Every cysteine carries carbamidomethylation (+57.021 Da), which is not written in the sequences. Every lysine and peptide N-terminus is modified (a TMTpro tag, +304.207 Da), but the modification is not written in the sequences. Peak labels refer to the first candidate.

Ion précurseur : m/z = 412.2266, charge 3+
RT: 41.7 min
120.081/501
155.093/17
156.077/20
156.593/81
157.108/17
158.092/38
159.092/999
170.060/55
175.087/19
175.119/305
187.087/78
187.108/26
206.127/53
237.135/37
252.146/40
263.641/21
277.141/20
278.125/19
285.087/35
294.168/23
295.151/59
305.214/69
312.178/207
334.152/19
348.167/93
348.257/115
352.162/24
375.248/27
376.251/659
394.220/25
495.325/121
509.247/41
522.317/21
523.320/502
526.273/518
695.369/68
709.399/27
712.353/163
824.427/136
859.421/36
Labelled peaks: 175.119 = y1 +R, 312.178 = y2 +H, 156.593 = y2^2+, 206.127 = y3^2+ +V, 526.273 = y4 +D, 263.641 = y4^2+, 712.353 = y5 +W, 859.421 = y6 +F, 376.251 = b1 +A, 523.320 = b2 +F, 709.399 = b3 +W, 824.427 = b4 +D, 157.108 = y1-H2O, 158.092 = y1-NH3, 294.168 = y2-H2O, 295.151 = y2-NH3, 394.220 = y3-NH3, 509.247 = y4-NH3, 348.167 = y5-NH3^2+, 348.257 = a1, 495.325 = a2, 237.135 = internal-VH, 334.152 = internal-FW, 352.162 = internal-DVH, 120.081 = immonium F, 159.092 = immonium W, 305.214 = cleaved tag
Candidate sequences:
  AFWDVHR (0.99)
Modifications: only the fixed ones; Elemental formula: C52[13C]7H84N14[15N]2O13; Monoisotopic mass: 1233.6579 Da; Precursor error: +0.0 ppm; Matched intensity: 92%; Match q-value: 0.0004; Residues the ladder does not order: none

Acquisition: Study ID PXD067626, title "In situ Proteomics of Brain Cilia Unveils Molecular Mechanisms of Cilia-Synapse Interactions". The sample was sourced from Mus musculus. Recorded for this sample: extract: streptavidin-enriched biotinylated proteins; fraction: fraction 9. The proteins had been digested by trypsin. The technique used to fragment the peptides was HCD.